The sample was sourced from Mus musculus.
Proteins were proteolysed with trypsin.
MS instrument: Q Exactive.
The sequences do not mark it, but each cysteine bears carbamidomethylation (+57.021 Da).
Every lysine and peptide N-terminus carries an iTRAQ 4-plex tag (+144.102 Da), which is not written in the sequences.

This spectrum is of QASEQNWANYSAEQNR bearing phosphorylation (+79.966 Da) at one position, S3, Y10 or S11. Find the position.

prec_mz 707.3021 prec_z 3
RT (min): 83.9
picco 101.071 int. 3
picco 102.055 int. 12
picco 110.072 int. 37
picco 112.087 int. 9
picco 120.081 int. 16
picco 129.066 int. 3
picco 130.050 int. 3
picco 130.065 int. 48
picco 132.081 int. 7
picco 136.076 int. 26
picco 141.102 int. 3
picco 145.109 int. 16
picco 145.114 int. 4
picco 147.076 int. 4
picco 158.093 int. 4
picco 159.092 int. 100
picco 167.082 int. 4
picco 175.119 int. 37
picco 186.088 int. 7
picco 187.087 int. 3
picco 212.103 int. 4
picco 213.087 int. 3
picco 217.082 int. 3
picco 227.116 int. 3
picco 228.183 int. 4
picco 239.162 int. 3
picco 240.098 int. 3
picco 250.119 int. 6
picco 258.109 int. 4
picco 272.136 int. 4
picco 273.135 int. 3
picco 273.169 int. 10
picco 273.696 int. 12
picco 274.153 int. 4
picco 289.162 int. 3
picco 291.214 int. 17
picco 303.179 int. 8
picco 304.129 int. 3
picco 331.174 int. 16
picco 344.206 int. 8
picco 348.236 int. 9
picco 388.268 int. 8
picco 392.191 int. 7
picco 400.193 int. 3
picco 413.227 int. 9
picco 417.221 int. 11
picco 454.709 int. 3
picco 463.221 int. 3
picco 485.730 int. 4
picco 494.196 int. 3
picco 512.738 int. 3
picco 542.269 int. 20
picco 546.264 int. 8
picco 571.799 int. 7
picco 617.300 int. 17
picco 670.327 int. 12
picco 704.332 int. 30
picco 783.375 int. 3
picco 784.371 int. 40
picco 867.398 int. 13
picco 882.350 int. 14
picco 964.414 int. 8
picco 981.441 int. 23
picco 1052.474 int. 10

Position of the modification: S3. Written out: QAS[+79.9663]EQNWANYSAEQNR. y7 at 867.398, b6 at 882.350 and y8 at 981.441 can be explained by S3 but not by Y10. ion(s): y6 at 704.332, b6 at 882.350 and y8 at 981.441 | fits: S3 | does not fit: S11.

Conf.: 99%
Assigned peaks:
| m/z | ion |
|---|---|
| 101.07 | imm Q |
| 102.06 | imm E |
| 112.09 | imm R-NH3 |
| 136.08 | imm Y |
| 145.11 | intact tag |
| 158.09 | y1-NH3 |
| 159.09 | imm W |
| 175.12 | y1 |
| 186.09 | internal-AN |
| 240.10 | internal-EQ-H2O |
| 258.11 | internal-EQ |
| 272.14 | y2-NH3 |
| 273.17 | b1 |
| 289.16 | y2 |
| 344.21 | b2 |
| 400.19 | y3-NH3 |
| 413.23 | b3-H3PO4 |
| 417.22 | y3 |
| 542.27 | b4-H3PO4 |
| 546.26 | y4 |
| 617.30 | y5 |
| 670.33 | b5-H3PO4 |
| 704.33 | y6 |
| 784.37 | b6-H3PO4 |
| 867.40 | y7 |
| 882.35 | b6 |
| 964.41 | y8-NH3 |
| 981.44 | y8 |
| 1052.47 | y9 |